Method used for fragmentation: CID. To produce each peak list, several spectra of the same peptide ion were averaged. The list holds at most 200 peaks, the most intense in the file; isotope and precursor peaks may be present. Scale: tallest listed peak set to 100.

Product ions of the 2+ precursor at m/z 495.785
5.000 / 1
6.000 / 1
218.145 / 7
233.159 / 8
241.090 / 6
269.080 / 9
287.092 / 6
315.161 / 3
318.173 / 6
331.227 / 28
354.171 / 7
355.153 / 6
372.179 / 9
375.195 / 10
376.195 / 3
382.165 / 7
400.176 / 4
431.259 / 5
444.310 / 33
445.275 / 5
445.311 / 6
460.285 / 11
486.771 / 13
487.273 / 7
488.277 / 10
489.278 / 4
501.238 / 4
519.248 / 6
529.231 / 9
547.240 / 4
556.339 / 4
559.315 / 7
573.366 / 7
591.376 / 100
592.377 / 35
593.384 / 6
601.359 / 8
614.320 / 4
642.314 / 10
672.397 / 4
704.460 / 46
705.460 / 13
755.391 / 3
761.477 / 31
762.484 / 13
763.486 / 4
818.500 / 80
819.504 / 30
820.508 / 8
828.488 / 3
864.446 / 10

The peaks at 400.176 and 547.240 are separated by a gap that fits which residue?
The spacing of 147.064 matches phenylalanine (F), whose residue mass is 147.068.

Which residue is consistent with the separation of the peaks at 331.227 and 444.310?
Between the peaks lies a gap of 113.083, matching leucine or isoleucine (L/I), for which the residue mass is 113.084.

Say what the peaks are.
218.145: y2+ +AK
331.227: y3+ +L
444.310: y4+ +I
591.376: y5+ +F
704.460: y6+ +L
761.477: y7+ +G
818.500: y8+ +G
287.092: b4+
400.176: b5+ +L
547.240: b6+ +F
269.080: b4-H2O+
382.165: b5-H2O+
529.231: b6-H2O+
642.314: b7-H2O+
755.391: b8-H2O+
372.179: a5+
519.248: a6+
486.771: p-H2O++
318.173: int. GLF
375.195: int. GGLF
431.259: int. GLFI
445.275: int. FILA
376.195: int. GGLF M+1
445.311: y4+ M+1
487.273: p-H2O++ M+1
592.377: y5+ M+1
593.384: y5+ M+2
705.460: y6+ M+1
762.484: y7+ M+1
763.486: y7+ M+2
819.504: y8+ M+1
820.508: y8+ M+2

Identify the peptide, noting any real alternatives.
1. GDGGLFILAK (0.99)